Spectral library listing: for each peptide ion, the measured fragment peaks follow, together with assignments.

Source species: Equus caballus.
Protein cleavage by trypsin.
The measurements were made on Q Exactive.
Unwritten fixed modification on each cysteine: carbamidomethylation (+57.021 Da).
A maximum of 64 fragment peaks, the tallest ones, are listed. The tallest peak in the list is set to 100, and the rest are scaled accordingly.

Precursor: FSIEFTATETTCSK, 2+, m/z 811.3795
110.072	18
120.081	100 (immonium F)
127.087	14
129.103	35 (y1-18)
136.076	44
146.061	51
147.113	15 (y1)
156.077	14
159.092	11
173.129	22 (internal SI-28)
175.120	16
201.124	15 (internal SI)
207.114	21 (a2)
215.140	13 (internal IE-28)
217.098	13 (b2-18)
235.108	23 (b2)
237.088	28
243.135	16 (internal IE)
244.130	14
330.183	13 (b3-18)
345.142	11
394.177	20 (y3)
452.192	9
495.224	17 (y4)
596.274	15 (y5)
617.280	15
725.314	12 (y6)
826.362	27 (y7)
865.526	14
897.399	21 (y8)
998.450	25 (y9)
1145.515	20 (y10)
1214.489	20
1237.655	25
1274.554	16 (y11)
Estimated probability: 0.99